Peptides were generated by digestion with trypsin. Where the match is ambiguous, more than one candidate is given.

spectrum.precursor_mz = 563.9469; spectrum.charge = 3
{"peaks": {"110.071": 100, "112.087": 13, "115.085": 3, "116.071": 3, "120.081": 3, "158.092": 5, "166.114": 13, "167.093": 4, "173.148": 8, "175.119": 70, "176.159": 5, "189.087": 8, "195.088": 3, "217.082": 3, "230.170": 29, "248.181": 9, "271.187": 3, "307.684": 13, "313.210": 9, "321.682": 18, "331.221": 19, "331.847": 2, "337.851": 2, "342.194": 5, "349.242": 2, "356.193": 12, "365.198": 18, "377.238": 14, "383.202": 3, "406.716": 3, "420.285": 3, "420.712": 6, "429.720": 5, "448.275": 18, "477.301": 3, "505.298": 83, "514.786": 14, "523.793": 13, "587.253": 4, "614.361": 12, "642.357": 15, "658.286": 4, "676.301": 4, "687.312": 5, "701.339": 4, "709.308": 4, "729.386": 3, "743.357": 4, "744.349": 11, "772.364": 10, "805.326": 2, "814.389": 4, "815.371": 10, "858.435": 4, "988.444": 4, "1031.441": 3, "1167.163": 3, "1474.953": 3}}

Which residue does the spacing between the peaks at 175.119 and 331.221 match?
A residue mass of 156.101, that of arginine (R), matches the observed gap of 156.102.

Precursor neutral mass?
Result 1688.819 Da; calc: (m/z − 1.00728) × 3.

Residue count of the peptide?
It has 15 residues.

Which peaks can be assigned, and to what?
  175.119 y1 +R
  331.221 y2 +R
  166.114 y2++
  377.238 b1 +[TMT6plex]-F
  448.275 b2 +A
  505.298 b3 +G
  642.357 b4 +H
  321.682 b4++
  729.386 b5 +S
  365.198 b5++
  858.435 b6 +E
  429.720 b6++
  158.092 y1-NH3
  313.210 y2-H2O
  687.312 y7-NH3
  743.357 y8-H2O
  814.389 y9-H2O
  815.371 y9-NH3
  356.193 b5-H2O++
  420.712 b6-H2O++
  349.242 a1
  420.285 a2
  477.301 a3
  614.361 a4
  167.093 int. GH-CO
  189.087 int. SE-CO
  195.088 int. GH
  217.082 int. SE
  110.071 immonium H
  112.087 immonium R-NH3
  120.081 immonium F
  230.170 intact tag

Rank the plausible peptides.
[TMT6plex]-FAGHSEAGGGSGDRR
Confidence: confident, 99%

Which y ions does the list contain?
y1 and y2.

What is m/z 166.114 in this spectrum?
The peak at m/z 166.114 is y2++: the last 2 residues (RR), charge 2+.